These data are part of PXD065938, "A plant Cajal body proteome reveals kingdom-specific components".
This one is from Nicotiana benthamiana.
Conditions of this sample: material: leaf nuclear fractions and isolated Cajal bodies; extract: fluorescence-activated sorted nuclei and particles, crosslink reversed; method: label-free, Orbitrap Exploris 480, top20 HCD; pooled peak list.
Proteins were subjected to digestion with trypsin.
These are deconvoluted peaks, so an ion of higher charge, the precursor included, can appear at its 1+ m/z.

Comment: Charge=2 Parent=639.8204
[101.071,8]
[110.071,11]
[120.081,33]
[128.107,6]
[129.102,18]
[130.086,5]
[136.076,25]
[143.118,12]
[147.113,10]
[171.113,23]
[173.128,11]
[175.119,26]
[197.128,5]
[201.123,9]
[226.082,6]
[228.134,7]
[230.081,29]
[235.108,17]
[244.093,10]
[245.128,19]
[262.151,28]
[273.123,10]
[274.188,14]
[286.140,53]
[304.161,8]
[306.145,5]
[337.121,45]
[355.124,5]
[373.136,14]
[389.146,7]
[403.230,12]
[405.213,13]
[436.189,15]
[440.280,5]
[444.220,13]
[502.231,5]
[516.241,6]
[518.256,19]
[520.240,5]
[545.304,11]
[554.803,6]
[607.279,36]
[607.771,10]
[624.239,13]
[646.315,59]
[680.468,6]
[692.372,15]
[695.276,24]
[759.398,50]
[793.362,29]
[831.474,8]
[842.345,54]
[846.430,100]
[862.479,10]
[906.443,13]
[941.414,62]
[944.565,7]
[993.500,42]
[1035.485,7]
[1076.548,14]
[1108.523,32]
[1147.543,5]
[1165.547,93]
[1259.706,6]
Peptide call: IGDFSIQDEVR
Assignment confidence: confident
Modifications: none; Error: +0.8 ppm; Explained intensity: 51%; Backbone bonds with an ion: 10 of 10
Annotated peaks: 101.071 -> imm Q, 120.081 -> imm F, 143.118 -> a2, 171.113 -> b2, 173.128 -> internal SI-CO, 175.119 -> y1, 201.123 -> internal SI, 235.108 -> internal FS, 244.093 -> internal QD, 274.188 -> y2, 286.140 -> b3, 355.124 -> internal QDE-H2O, 373.136 -> internal QDE, 403.230 -> y3, 502.231 -> b5-H2O, 518.256 -> y4, 520.240 -> b5, 646.315 -> y5, 759.398 -> y6, 846.430 -> y7, 993.500 -> y8, 1108.523 -> y9, 1147.543 -> y10-H2O, 1165.547 -> y10